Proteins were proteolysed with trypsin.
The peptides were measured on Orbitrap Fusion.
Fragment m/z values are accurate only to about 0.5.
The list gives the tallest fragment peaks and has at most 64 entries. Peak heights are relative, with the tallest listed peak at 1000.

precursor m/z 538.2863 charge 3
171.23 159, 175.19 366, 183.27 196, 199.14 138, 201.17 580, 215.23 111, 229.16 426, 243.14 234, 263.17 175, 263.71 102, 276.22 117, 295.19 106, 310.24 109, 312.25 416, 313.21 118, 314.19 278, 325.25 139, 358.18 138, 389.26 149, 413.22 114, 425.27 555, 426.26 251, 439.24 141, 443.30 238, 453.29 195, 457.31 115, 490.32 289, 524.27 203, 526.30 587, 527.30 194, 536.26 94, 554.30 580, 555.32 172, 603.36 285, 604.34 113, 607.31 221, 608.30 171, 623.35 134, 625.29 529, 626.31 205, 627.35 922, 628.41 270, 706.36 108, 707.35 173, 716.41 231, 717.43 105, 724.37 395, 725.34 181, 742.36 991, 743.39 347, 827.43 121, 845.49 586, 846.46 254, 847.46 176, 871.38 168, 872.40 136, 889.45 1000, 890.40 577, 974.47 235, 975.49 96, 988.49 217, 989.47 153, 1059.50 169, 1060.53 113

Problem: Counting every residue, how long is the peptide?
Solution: 14 amino acid residues.

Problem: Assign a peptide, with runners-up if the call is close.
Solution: TPINQAVFDTTIHR
Match probability: 99%
Lower-ranked matches: none found

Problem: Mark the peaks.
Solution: {"y1": 175.19, "b2": 199.14, "y4++": 263.71, "y2-NH3 or b3-NH3": 295.19, "y2 or b3": 312.25, "y5++": 314.19, "y3": 425.27, "y4": 526.30, "y4 M+1": 527.30, "b5-H2O": 536.26, "b5": 554.30, "b5 M+1": 555.32, "b6-H2O": 607.31, "b6": 625.29, "b6 M+1": 626.31, "y5": 627.35, "y5 M+1": 628.41, "b7-H2O": 706.36, "b7": 724.37, "y6": 742.36, "y6 M+1": 743.39, "b8": 871.38, "y7": 889.45, "y7 M+1": 890.40, "y8": 988.49, "y8 M+1": 989.47, "y9": 1059.50, "y9 M+1": 1060.53}

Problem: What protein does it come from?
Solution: 4-hydroxy-3-methylbut-2-en-1-yl diphosphate synthase (ferredoxin) (ispG, Q10W70), residues 10 to 23.